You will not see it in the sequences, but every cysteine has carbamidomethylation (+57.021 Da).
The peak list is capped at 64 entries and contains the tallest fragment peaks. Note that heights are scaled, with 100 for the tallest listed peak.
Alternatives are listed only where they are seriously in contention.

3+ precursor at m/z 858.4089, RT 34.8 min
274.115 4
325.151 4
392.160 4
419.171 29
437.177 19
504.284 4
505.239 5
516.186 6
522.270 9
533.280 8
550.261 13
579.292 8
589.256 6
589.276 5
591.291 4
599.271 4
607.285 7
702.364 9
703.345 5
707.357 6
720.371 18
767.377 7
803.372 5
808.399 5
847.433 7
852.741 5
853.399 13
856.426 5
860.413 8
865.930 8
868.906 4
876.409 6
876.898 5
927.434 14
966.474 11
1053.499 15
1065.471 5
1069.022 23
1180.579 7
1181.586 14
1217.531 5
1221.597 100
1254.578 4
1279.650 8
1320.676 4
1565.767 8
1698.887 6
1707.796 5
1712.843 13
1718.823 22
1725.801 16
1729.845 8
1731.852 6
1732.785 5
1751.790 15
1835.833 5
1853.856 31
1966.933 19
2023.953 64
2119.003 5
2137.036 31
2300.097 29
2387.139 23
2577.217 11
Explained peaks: 707.357 -> y6, 808.399 -> y7 +T, 966.474 -> y9 +SA, 1053.499 -> y10 +S, 1221.597 -> y12 +PA, 1320.676 -> y13 +V, 1565.767 -> y16 +GTS, 1725.801 -> y17 +C, 1853.856 -> y18 +Q, 927.434 -> y18^2, 1966.933 -> y19 +I, 2023.953 -> y20 +G, 2137.036 -> y21 +L, 1069.022 -> y21^2, 2300.097 -> y22 +Y, 2387.139 -> y23 +S, 274.115 -> b2 +WS, 437.177 -> b3 +Y, 550.261 -> b4 +L, 607.285 -> b5 +G, 720.371 -> b6 +I, 1065.471 -> b9 +QCG, 1707.796 -> y17-H2O, 1835.833 -> y18-H2O, 2119.003 -> y21-H2O, 419.171 -> b3-H2O, 589.276 -> b5-H2O, 702.364 -> b6-H2O, 522.270 -> a4, 579.292 -> a5, 852.741 -> precursor-NH3^3
Candidate sequences: {"WSYLGIQCGTSVPASSATTTKDDK": "99%"}
Calculated monoisotopic mass: 2572.2115 Da
Matched intensity: 69%
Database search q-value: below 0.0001
Protein: Lipoprotein (CCNA_03313, A0A0H3CC11)
Residues: 108-131
Taxon: Caulobacter vibrioides
Observed mass: 2572.205 Da
Stretches of unproven order: T10-S11, P13-A14, S16-A17, T19-K24

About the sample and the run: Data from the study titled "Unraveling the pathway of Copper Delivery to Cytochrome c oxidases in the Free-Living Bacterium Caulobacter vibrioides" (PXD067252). Species of origin: Caulobacter vibrioides NA1000. Conditions of this sample: strain: NA1000; material: whole cells. Protease: trypsin. MS used: timsTOF Pro.